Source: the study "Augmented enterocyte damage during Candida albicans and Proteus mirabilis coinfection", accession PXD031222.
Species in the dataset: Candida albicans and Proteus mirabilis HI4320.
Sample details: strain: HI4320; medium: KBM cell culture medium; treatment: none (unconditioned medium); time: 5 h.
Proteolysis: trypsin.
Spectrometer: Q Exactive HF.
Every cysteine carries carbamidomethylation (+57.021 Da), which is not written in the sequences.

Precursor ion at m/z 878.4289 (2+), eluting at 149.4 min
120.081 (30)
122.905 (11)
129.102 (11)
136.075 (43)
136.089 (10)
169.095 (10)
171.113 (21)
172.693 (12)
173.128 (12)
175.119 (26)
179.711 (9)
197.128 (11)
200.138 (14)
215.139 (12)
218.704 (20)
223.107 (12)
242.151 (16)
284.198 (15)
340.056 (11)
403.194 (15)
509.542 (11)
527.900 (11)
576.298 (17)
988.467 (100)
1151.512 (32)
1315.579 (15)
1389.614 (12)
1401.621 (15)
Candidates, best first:
1. LGLASYYPWENMGVR: 99%
Modified residues: none
Calculated monoisotopic mass: 1754.8450 Da
Precursor mass error: -1.0 ppm
Intensity explained: 53%
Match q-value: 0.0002
Protein match: Thiosulfate reductase (phsA, B4EZI1)
Residues: 526-540
Observed mass: 1754.843 Da
Matched peaks:
y8: 988.467
imm. Y: 136.075
y9: 1151.512
y1: 175.119
b2: 171.113
y5: 576.298
internal-GLA: 242.151
y11: 1401.621
b3: 284.198